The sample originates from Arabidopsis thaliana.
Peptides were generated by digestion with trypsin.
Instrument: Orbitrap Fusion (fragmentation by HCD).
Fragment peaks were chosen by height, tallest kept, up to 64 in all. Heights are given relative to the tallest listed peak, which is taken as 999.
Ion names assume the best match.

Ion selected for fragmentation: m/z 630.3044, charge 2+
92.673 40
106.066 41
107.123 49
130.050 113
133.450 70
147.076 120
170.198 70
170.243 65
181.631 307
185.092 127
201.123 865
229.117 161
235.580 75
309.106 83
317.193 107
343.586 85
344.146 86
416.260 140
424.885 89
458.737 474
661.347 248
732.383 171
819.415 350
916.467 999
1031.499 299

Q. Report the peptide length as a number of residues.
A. Number of residues: 12.

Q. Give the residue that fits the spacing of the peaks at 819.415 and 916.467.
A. The gap amounts to 97.052; the matching residue is proline (P) at residue mass 97.053.

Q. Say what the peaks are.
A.
317.193: y3 +AAR
416.260: y4 +V
661.347: y6 +NM
732.383: y7 +A
819.415: y8 +S
916.467: y9 +P
458.737: y9^2+
1031.499: y10 +D
229.117: b2 +DI
344.146: b3 +D
201.123: a2
185.092: internal-PS

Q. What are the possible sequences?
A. DIDPSANMVAAR - confident

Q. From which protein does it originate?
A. Probable nicotianamine synthase 4 (NAS4, Q9C7X5), residues 157 to 168; number of other genes with the same peptide: 3.

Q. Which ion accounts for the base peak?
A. Peak m/z 916.467 -> y9: the last 9 residues (PSANMVAAR), charge 1+.

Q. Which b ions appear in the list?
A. b2 and b3.